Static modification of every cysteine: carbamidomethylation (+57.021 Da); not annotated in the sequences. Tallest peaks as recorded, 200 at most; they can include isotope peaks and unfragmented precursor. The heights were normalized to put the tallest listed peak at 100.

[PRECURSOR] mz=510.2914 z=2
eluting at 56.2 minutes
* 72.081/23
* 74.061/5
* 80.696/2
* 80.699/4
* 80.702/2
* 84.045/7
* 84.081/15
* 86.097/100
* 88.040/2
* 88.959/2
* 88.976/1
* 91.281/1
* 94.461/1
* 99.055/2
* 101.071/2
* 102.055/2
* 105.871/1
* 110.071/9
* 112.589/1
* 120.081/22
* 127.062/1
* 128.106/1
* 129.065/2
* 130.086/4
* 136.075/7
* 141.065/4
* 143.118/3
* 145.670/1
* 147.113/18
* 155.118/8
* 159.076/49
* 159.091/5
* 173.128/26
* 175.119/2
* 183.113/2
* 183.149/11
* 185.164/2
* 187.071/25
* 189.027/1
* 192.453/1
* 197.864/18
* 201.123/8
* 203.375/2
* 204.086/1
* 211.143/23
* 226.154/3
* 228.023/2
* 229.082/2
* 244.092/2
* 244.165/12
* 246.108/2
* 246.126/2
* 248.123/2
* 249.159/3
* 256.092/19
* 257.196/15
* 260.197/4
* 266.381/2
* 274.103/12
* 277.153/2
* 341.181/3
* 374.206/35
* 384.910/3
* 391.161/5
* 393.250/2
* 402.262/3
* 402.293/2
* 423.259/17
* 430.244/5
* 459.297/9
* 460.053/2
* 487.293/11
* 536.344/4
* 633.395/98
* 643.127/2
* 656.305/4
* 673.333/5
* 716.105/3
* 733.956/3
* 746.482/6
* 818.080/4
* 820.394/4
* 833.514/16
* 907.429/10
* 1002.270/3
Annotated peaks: 147.113 is y1, 260.197 is y2, 423.259 is y3, 536.344 is y4, 633.395 is y5, 746.482 is y6, 833.514 is y7, 187.071 is b2, 274.103 is b3, 130.086 is y1-NH3, 256.092 is b3-H2O, 88.040 is a1, 159.076 is a2, 246.108 is a3, 183.149 is IP-CO internal, 211.143 is IP internal, 249.159 is LY-CO internal, 277.153 is LY internal, 374.206 is PLY internal, 487.293 is IPLY internal, 84.081 is immonium K-NH3, 86.097 is immonium L/I, 136.075 is immonium Y
Assignment: DASIPLYLK
Reliability: confident
Alternative assignments: none
Chemical formula: C48H78N10O14
Monoisotopic mass: 1018.5699 Da
Matched intensity: 63%
Bond coverage: 7 of 8
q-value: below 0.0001
Observed mass: 1018.568 Da
Residues the ladder does not order: D1-A2
Likely also present: ISFQDWPK [z=2] - 201.123 is b2, 244.165 is y2, 430.244 is y3, 673.333 is y5, 820.394 is y6, 907.429 is y7

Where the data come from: The specimen is from Schistosoma mansoni. Sample details: material: esophageal fragment of adult worm; time: adult, 45 days after mouse infection. The digesting enzyme was trypsin. Which instrument? Q Exactive HF.